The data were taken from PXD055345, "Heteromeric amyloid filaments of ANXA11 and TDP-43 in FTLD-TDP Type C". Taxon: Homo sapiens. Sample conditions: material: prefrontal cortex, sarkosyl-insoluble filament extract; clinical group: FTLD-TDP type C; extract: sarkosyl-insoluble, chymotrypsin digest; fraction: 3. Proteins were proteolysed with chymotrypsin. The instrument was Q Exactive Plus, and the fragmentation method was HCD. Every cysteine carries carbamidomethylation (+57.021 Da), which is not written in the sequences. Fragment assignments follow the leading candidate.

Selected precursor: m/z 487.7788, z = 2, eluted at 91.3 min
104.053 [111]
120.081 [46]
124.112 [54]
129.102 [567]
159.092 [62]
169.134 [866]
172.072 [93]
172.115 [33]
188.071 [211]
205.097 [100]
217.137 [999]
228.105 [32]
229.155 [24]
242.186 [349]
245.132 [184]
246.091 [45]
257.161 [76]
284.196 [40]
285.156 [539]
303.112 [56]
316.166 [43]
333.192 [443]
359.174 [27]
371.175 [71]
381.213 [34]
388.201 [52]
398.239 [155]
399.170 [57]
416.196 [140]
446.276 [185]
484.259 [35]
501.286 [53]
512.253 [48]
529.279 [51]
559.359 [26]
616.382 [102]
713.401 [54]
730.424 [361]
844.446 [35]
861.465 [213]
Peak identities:
ion	m/z
immonium M	104.053
immonium W	159.092
int NG	172.072
y1	205.097
a2	217.137
int IK	242.186
b2	245.132
int MN	246.091
int GII	284.196
int NGI	285.156
int MNG	303.112
y2-17	316.166
y2	333.192
b3	359.174
a4	388.201
int NGII	398.239
b4-17	399.170
b4	416.196
y3	446.276
a5	501.286
b5-17	512.253
b5	529.279
y4	559.359
y5	616.382
y6-17	713.401
y6	730.424
y7-17	844.446
y7	861.465
ID: IMNGIIKW (99%)
Formula: C46H75N11O10S; Calculated mass: 973.5419 Da; Error: +1.2 ppm; Matched intensity: 69%; Bond coverage: 7 of 7; From protein: Vesicle-fusing ATPase (NSF, P46459); Residues: 503-510; Order not fixed by the main ion series: none